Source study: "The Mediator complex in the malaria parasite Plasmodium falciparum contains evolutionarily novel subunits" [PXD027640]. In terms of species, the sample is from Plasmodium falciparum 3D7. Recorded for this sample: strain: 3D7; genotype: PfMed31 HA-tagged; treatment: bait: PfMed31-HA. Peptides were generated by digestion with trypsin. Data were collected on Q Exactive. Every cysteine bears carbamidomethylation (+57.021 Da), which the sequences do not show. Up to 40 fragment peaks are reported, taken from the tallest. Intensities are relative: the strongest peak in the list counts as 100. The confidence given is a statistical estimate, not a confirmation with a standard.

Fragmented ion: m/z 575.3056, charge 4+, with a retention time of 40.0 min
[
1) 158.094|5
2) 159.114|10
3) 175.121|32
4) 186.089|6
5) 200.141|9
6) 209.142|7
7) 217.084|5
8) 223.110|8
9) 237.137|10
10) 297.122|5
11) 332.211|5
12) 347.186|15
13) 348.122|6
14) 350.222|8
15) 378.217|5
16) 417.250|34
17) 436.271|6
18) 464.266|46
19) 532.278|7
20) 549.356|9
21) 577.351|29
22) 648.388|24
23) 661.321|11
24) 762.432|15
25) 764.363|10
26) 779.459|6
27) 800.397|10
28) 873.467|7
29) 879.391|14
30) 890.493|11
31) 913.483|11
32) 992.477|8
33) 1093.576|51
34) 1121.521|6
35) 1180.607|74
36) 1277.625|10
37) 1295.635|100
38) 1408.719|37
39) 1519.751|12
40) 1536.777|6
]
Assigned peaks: y1-NH3 = 158.094, y1 = 175.121, internal-AN = 186.089, a2 = 200.141, internal-HV-CO = 209.142, internal-HV = 237.137, b3-H2O = 347.186, internal-IHV = 350.222, y3 = 417.250, a4 = 436.271, b4 = 464.266, y4 = 532.278, a5 = 549.356, b5 = 577.351, b6 = 648.388, y5 = 661.321, b7 = 762.432, y6-NH3 = 800.397, b8-NH3 = 873.467, b8 = 890.493, y7-NH3 = 913.483, y8 = 1093.576, y9 = 1180.607, y10-H2O = 1277.625, y10 = 1295.635, y11 = 1408.719, y12-NH3 = 1519.751, y12 = 1536.777
Putative peptide: NIHVIANQLDSYLREDLER
Estimated confidence: 90%
Next best: none
PTMs: none | Formula: C99H160N30O33 | Intensity explained: 87% | Backbone bonds with an ion: 12 of 18 | Protein: 40S ribosomal protein S18, putative (PF3D7_1126200, Q8IIA2) | Location: 97-115 | Protein's organism: Plasmodium falciparum | Precursor neutral mass: 2297.193 Da